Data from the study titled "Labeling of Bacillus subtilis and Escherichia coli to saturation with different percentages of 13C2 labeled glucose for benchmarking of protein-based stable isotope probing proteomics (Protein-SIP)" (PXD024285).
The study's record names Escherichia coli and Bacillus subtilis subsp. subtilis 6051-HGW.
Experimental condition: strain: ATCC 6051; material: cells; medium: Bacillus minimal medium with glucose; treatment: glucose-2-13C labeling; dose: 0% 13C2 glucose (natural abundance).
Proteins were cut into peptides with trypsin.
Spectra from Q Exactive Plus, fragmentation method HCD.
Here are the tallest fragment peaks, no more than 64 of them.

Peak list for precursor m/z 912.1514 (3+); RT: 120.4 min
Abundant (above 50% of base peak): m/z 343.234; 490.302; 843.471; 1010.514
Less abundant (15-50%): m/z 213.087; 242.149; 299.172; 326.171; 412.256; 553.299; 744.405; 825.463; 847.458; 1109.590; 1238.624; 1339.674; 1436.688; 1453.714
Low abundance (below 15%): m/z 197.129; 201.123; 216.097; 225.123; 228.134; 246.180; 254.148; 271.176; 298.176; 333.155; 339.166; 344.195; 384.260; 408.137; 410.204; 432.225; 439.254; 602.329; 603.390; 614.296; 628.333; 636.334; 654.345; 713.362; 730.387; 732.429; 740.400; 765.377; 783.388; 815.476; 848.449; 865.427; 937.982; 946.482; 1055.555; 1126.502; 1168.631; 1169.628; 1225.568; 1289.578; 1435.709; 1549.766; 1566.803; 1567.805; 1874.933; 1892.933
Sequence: IQGIGAGFVPDILNTEVYDEIFPVK
Certainty: 0.99
Mods: none
Monoisotopic mass: 2733.4265 Da
Intensity explained: 84%
From protein: Cysteine synthase (cysK, P37887)
Assignments:
y2 246.180
y3 343.234
y4 490.302
y5 603.390
y6 732.429
y7 847.458
y8 1010.514
y9 1109.590
y10 1238.624
y11 1339.674
y12 1453.714
y13 1566.803
y16++ 946.482
b2 242.149
b3 299.172
b4 412.256
b8 744.405
b9 843.471
b11 1055.555
b12 1168.631
y12-H2O 1435.709
y12-NH3 1436.688
y13-NH3 1549.766
y16-NH3 1874.933
y16-NH3++ 937.982
b2-NH3 225.123
b9-H2O 825.463
a3 271.176
a4 384.260
a9 815.476
VP internal 197.129
PD internal 213.087
NT internal 216.097
LN internal 228.134
PDI internal 326.171
GAGF internal 333.155
FVP internal 344.195
YDE internal 408.137
PDIL internal 439.254
PDILN internal 553.299
PDILNT internal 654.345
b12 isotope 1169.628
y13 isotope 1567.805